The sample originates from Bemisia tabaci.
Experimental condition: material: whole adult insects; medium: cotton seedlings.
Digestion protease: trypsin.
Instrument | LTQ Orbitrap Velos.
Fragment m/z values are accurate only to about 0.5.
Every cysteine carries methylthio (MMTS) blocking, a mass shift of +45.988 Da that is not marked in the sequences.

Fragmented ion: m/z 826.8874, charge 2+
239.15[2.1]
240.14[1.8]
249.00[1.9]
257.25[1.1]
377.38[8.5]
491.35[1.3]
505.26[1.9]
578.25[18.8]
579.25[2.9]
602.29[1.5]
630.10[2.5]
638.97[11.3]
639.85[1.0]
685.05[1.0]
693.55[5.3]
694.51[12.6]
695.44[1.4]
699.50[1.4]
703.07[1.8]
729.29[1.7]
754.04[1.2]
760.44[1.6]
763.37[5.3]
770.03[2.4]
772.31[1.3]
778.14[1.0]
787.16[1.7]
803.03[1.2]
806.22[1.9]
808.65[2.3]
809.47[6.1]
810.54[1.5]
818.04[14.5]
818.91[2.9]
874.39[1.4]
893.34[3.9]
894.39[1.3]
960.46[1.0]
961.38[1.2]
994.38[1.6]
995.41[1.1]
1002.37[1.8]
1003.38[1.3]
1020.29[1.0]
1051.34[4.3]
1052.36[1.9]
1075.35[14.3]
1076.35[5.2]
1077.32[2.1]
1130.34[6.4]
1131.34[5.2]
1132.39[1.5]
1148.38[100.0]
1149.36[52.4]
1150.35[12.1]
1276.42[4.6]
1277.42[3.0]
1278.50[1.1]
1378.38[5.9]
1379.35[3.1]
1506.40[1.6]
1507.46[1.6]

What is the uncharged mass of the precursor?
Using (m/z − 1.00728) × 2, the mass is 1651.760 Da.

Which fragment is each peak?
578.25: y5+
893.34: y8+ +SLD
1051.34: y10+ +GT
1148.38: y11+ +P
1276.42: y12+ +K
638.97: y12++
1075.35: b10+
1378.38: b13+ +SSE
1130.34: y11-H2O+
818.04: precursor-H2O++
579.25: y5+ M+1
894.39: y8+ M+1
1052.36: y10+ M+1
1076.35: b10+ M+1
1149.36: y11+ M+1
1277.42: y12+ M+1
1379.35: b13+ M+1

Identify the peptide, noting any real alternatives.
CVQKPGTSLDSSEQK (0.99)

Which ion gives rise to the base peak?
m/z 1148.38 is due to y11+, that is, the last 11 residues (PGTSLDSSEQK), charge 1+.

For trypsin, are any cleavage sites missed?
No.

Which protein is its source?
Mitochondrial import inner membrane translocase subunit (BEMITA_LOCUS4681, A0A9P0G3G5), residues 45 to 59.

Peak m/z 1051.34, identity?
mz=1051.34; ion=y10+; description=the last 10 residues (GTSLDSSEQK), charge 1+